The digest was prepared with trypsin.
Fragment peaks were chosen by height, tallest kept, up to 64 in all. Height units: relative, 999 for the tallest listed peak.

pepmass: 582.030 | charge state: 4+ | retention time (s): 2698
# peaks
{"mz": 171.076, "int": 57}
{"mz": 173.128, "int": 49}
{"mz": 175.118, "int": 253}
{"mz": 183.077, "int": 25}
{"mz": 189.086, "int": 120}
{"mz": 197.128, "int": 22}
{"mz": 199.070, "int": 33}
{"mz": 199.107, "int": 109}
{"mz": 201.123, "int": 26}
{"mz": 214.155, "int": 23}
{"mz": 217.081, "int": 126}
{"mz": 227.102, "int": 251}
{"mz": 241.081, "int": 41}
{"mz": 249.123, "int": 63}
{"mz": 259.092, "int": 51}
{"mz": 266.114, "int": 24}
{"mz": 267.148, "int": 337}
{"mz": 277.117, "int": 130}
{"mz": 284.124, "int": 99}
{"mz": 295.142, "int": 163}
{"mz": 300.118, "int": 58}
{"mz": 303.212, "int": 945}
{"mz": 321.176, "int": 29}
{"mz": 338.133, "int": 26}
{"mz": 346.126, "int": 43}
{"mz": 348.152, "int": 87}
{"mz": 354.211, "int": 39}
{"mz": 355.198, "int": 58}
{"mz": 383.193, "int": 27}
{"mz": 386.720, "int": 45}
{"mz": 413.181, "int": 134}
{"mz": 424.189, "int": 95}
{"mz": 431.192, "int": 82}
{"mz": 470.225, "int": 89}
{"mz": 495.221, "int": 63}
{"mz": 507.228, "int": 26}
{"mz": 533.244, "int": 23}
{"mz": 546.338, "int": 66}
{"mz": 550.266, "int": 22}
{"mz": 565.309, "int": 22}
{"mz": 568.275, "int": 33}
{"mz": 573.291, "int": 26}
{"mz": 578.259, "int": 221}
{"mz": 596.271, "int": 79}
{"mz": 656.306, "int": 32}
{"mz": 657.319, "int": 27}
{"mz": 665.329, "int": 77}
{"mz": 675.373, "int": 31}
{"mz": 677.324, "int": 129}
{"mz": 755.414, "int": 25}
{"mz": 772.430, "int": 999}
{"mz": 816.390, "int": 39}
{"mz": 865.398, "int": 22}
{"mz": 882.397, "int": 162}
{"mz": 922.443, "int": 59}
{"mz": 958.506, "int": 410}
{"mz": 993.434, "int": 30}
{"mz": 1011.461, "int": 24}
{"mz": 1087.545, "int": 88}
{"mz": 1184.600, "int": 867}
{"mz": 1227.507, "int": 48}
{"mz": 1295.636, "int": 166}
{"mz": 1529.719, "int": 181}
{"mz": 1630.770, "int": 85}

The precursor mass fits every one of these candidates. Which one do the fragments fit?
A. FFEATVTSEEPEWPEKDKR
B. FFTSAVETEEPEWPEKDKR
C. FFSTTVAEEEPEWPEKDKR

Answer: A
Number of matched b and y ions: 16 for A, 11 for B and 11 for C.

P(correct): 99%
Peak labels: 171.08 -> TS-18 internal, 173.13 -> TV-28 internal, 175.12 -> y1, 189.09 -> TS internal, 199.07 -> SE-18 internal, 199.11 -> EP-28 internal, 201.12 -> TV internal, 217.08 -> SE internal, 227.10 -> EP internal, 241.08 -> EE-18 internal, 249.12 -> FE-28 internal, 259.09 -> EE internal, 267.15 -> a2, 277.12 -> FE internal, 295.14 -> b2, 303.21 -> y2, 346.13 -> SEE internal, 348.15 -> FEA internal, 355.20 -> PEK internal, 386.72 -> y6(2+), 413.18 -> PEW internal, 424.19 -> b3, 470.23 -> PEKD internal, 495.22 -> b4, 546.34 -> y4, 568.28 -> a5, 578.26 -> b5-18, 596.27 -> b5, 657.32 -> y10(2+), 675.37 -> y5, 677.32 -> b6-18, 755.41 -> y6-17, 772.43 -> y6, 865.40 -> b8-18, 958.51 -> y7, 1087.55 -> y8, 1184.60 -> y9, 1295.64 -> y10-18, 1529.72 -> y12, 1630.77 -> y13